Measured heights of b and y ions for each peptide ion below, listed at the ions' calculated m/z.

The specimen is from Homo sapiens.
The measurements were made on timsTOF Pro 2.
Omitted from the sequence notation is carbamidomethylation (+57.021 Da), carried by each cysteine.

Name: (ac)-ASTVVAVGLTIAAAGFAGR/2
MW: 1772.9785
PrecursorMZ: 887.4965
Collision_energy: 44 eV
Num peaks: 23
201.09 21 b_2
302.13 29 b_3
303.18 29 y_3
401.20 83 b_4
450.25 36 y_4
500.27 100 b_5
507.27 51 y_5
571.31 87 b_6
578.30 45 y_6
649.34 32 y_7
670.38 58 b_7
720.38 40 y_8
727.40 21 b_8
833.46 35 y_9
840.48 36 b_9
934.51 13 y_10
941.53 7 b_10
1047.59 20 y_11
1104.62 14 y_12
1203.68 31 y_13
1267.73 33 b_14
1274.72 27 y_14
1373.79 24 y_15

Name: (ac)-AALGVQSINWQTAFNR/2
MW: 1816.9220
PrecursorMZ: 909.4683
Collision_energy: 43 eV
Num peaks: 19
289.16 14 y_2
298.18 16 b_3
355.20 100 b_4
436.23 27 y_3
454.27 61 b_5
507.27 23 y_4
582.32 10 b_6
608.32 29 y_5
669.36 16 b_7
736.37 8 y_6
896.48 13 b_9
922.45 25 y_7
1036.50 27 y_8
1082.56 11 b_10
1149.58 6 y_9
1236.61 24 y_10
1364.67 20 y_11
1463.74 6 y_12
1520.76 3 y_13

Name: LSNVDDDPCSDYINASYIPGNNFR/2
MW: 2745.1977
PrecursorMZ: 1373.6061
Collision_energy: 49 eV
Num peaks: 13
436.23 47 y_3
607.29 58 y_5
644.29 11 b_6
704.35 100 y_6
759.32 37 b_7
817.43 37 y_7
980.49 28 y_8
1067.53 32 y_9
1252.61 23 y_11
1365.69 11 y_12
1381.52 40 b_12
1494.61 11 b_13
1679.69 34 b_15

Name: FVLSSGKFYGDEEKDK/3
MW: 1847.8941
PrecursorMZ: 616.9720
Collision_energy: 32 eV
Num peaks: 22
247.14 19 b_2
262.14 23 y_2
360.23 44 b_3
382.18 62 y_6 2+
390.23 54 y_3
447.26 17 b_4
519.28 10 y_4
565.75 32 y_9 2+
601.30 25 b_11 2+
629.80 8 y_10 2+
648.32 8 y_5
658.31 19 y_11 2+
701.83 100 y_12 2+
719.41 10 b_7
730.34 21 b_13 2+
745.34 57 y_13 2+
763.35 27 y_6
801.89 69 y_14 2+
820.37 8 y_7
851.42 31 y_15 2+
983.43 33 y_8
1130.50 25 y_9

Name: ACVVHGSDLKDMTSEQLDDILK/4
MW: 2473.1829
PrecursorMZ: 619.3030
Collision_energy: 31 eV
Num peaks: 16
331.14 12 b_3
373.28 100 y_3
488.31 15 y_4
591.78 29 b_11 2+
603.33 87 y_5
711.32 24 b_7
716.42 13 y_6
815.86 54 b_15 2+
826.35 37 b_8
844.48 56 y_7
936.43 13 b_17 2+
939.44 39 b_9
954.47 29 y_17 2+
973.52 13 y_8
1060.55 34 y_9
1161.60 12 y_10